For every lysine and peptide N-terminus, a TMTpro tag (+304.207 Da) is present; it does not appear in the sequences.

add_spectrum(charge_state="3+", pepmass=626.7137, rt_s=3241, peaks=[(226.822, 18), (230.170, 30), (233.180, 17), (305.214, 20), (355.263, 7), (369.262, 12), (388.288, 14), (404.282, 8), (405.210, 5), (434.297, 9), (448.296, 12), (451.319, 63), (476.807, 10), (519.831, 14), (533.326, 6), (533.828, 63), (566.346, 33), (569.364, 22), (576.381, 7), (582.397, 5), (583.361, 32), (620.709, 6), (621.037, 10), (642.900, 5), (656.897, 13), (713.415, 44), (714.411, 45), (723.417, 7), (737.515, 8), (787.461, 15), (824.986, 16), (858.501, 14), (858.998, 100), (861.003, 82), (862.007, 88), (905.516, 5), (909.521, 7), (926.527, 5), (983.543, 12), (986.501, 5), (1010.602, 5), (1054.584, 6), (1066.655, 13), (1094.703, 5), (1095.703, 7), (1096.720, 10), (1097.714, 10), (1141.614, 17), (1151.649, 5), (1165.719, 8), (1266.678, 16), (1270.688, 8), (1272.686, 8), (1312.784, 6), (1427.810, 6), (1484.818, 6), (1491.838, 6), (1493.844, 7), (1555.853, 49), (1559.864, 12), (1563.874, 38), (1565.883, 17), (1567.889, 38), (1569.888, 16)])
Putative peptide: KSAGNVFDK
Certainty: confident
Mods: only the fixed ones | Chemical formula: C66[13C]21H143N15[15N]6O23 | Monoisotopic mass: 1877.1192 Da | Precursor error: +0.0 ppm | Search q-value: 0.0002 | Organism: Bdellovibrio bacteriovorus
Labelled peaks: 305.21 -> tag ion | 369.26 -> b1++ | 434.30 -> y1-NH3 | 448.30 -> b3++ | 451.32 -> y1 | 476.81 -> b4++ | 533.83 -> b5++ | 566.35 -> y2 | 583.36 -> b6++ | 620.71 -> precursor-H2O+++ | 621.04 -> precursor-NH3+++ | 656.90 -> b7++ | 713.42 -> y3 | 714.41 -> b8++ | 737.52 -> b1 | 926.53 -> y5 | 983.54 -> y6 | 1054.58 -> y7 | 1066.66 -> b5 | 1141.61 -> y8 | 1165.72 -> b6 | 1312.78 -> b7 | 1427.81 -> b8

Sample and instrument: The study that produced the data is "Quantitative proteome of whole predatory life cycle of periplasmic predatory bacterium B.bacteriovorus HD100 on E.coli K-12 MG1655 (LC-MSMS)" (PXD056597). Sample from Bdellovibrio bacteriovorus HD100. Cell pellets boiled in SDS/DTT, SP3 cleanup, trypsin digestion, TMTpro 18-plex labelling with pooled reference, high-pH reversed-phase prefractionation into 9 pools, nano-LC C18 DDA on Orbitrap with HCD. The sample: strain: HD100 and K-12 MG1655; material: cell pellet; genotype: wild type; medium: Ca/HEPES buffer. enzyme=trypsin. Acquisition was done on Orbitrap Fusion Lumos.